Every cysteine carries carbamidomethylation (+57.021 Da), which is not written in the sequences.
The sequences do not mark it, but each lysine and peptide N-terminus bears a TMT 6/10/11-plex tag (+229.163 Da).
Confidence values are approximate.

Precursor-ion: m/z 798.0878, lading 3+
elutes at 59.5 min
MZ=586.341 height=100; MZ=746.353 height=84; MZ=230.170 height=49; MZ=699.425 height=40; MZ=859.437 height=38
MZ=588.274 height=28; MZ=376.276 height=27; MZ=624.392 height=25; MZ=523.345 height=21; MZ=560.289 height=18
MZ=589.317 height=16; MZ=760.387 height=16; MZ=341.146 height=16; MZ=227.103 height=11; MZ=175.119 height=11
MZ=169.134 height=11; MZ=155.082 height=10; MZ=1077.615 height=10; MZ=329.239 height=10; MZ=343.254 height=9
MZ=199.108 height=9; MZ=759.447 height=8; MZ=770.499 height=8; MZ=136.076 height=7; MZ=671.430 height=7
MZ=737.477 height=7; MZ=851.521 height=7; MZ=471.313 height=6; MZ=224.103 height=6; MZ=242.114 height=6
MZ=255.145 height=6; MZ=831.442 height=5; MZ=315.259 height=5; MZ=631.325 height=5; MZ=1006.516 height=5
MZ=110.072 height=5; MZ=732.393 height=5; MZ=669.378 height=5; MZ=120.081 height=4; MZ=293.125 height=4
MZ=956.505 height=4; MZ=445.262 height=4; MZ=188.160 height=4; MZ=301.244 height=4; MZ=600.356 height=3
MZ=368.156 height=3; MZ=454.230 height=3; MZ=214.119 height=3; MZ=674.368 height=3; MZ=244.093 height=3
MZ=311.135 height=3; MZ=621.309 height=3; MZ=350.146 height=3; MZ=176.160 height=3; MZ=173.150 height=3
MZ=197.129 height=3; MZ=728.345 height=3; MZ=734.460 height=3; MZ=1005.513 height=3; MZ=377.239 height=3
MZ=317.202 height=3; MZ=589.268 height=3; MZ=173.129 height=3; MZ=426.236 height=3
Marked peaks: y1 +K at 376.28; y2 +F at 523.35; y3 +T at 624.39; y4 +L at 737.48; y5 +N at 851.52; y7 +PE at 1077.62; b1 +S at 317.20; b2 +Q at 445.26; b3 +D at 560.29; b4 +A at 631.33; b5 +D at 746.35; b6 +L at 859.44; b5-H2O at 728.35; a6 at 831.44; int(PGS-H2O) at 224.10; int(PGS) at 242.11; int(PEN) at 341.15; int(PENL) at 454.23; Imm-F at 120.08; tag ion at 230.17
Proposed sequence: SQDADLPGSSGAPENLTFK
Confidence: 0.99
Mods: only the fixed ones
Monoisotopic mass: 2391.2324 Da
Mass error: +3.8 ppm
Intensity explained: 46%
Bonds covered: 12 of 18
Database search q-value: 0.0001
Source protein: Afadin (Afdn, Q9QZQ1)
Precursor neutral mass: 2391.242 Da

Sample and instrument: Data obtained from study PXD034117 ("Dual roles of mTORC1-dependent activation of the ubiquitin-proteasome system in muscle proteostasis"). The sample was taken from Mus musculus. Proteolysis: trypsin. Acquisition instrument: Q Exactive HF.